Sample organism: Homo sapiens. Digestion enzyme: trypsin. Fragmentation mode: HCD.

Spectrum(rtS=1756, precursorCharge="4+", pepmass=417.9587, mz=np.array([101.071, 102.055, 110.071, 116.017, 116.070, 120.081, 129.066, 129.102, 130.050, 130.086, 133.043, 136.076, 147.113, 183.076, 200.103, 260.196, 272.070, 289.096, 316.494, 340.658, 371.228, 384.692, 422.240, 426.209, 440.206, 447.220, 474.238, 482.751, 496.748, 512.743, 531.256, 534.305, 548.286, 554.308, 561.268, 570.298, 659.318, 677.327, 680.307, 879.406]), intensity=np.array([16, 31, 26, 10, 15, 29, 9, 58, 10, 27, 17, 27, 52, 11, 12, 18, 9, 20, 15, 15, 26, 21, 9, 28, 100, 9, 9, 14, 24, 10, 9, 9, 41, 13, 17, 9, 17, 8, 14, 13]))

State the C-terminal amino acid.
K, lysine.

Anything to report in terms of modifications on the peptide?
Yes. What should be reported: carbamidomethylation on C10.

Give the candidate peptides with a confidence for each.
AQHEREQLEC(cam)QLK
ID confidence: secure

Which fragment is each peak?
immonium Q at 101.071, immonium E at 102.055, immonium H at 110.071, y1-H2O at 129.102, y1-NH3 at 130.086, immonium C(cam) at 133.043, y1 at 147.113, b2-NH3 at 183.076, b2 at 200.103, y2 at 260.196, int(C(cam)Q) at 289.096, y3-NH3 at 371.228, b7++ at 440.206, b8++ at 496.748, y4-NH3 at 531.256, y4 at 548.286, b9++ at 561.268, y5-H2O at 659.318, y5 at 677.327, b7 at 879.406